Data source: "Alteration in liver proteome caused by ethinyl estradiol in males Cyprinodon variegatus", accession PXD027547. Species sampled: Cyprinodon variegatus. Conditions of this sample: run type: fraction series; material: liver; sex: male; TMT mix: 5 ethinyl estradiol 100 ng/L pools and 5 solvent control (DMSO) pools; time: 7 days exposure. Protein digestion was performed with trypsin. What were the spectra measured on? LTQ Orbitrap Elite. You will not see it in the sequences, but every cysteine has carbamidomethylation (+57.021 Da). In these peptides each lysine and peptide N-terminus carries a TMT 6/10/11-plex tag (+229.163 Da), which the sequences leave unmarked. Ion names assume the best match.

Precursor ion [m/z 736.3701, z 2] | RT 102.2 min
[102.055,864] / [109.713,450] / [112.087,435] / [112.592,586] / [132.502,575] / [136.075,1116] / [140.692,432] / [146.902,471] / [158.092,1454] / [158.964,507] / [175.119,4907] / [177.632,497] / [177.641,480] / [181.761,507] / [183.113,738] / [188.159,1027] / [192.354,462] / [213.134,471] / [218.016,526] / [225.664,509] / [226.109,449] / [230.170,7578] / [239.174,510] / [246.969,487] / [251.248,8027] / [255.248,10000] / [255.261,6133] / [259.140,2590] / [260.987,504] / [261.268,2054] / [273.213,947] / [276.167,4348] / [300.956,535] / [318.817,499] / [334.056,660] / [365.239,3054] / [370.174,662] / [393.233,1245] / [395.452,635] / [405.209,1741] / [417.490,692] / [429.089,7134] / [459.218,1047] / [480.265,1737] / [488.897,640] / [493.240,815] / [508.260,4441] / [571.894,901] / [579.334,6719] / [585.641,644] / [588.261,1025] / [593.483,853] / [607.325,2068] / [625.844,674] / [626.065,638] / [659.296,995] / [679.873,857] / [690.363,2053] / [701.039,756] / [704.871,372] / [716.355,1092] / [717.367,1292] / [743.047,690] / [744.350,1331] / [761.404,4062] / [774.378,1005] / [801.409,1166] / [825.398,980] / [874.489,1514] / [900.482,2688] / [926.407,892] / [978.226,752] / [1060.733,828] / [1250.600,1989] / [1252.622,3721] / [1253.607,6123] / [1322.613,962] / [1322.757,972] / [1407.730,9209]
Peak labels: 102.055 imm E | 112.087 imm R-NH3 | 136.075 imm Y | 158.092 y(1)-NH3 | 175.119 y(1) | 230.170 tag ion | 259.140 y(2)-NH3 | 276.167 y(2) | 365.239 a(1) | 393.233 b(1) | 405.209 y(3) | 480.265 a(2) | 508.260 b(2) | 579.334 a(3) | 607.325 b(3) | 690.363 b(4)-CH4SO | 761.404 b(5)-CH4SO | 801.409 y(7)-CH4SO | 825.398 b(5) | 874.489 b(6)-CH4SO | 900.482 y(8)-CH4SO
Assignment: YDVM(ox)ALEETR [confident]
Mass error: +2.0 ppm
Share of listed intensity explained: 39%
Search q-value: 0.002
Precursor neutral mass: 1470.726 Da